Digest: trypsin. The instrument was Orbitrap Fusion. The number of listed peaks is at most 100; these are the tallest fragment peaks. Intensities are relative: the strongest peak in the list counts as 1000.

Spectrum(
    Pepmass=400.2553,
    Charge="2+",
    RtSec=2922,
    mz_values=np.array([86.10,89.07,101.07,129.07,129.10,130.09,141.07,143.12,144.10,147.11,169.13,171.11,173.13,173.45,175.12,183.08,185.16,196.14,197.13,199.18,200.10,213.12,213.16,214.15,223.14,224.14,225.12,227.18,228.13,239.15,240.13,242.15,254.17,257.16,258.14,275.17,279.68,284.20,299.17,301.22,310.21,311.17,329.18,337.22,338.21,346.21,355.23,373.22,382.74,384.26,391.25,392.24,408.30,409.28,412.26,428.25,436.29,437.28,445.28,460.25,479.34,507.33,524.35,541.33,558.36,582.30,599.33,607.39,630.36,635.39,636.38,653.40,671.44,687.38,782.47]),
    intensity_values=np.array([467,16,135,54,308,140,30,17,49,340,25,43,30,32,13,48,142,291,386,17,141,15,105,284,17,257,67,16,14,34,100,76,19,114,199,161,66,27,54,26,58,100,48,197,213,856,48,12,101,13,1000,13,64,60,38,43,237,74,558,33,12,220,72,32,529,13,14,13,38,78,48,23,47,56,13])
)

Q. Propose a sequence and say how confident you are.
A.
#1 QLLVAQK - 0.99

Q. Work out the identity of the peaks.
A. 86.10: imm L/I, 101.07: a1, 129.10: y1-H2O, 130.09: y1-NH3, 143.12: int(VA-CO), 147.11: y1, 171.11: int(VA), 185.16: int(LV-CO), 199.18: int(LL-CO), 200.10: int(AQ), 213.16: int(LV), 214.15: a2, 223.14: y4^2, 224.14: b2-H2O, 225.12: b2-NH3, 227.18: int(LL), 242.15: b2, 257.16: y2-H2O, 258.14: y2-NH3, 275.17: y2, 279.68: y5^2, 284.20: int(LVA), 299.17: int(VAQ), 329.18: y3-NH3, 337.22: b3-H2O, 338.21: b3-NH3, 346.21: y3, 355.23: b3, 391.25: precursor-H2O^2, 412.26: int(LVAQ), 428.25: y4-NH3, 436.29: b4-H2O, 445.28: y4, 507.33: b5-H2O, 541.33: y5-NH3, 558.36: y5, 635.39: b6-H2O, 653.40: b6, 671.44: y6

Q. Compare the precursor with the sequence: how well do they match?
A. Calculation gives m/z 400.2554, hence an error of -0.4 ppm.

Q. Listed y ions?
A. y1, y2, y3, y4, y5 and y6.

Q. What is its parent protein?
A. 4-hydroxy-3-methylbut-2-enyl diphosphate reductase (ispH, A0A3E2VFB0, Enterocloster citroniae), residues 465 to 471 (not unique: other genes encoding it, 1).

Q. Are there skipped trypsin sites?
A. The peptide contains none.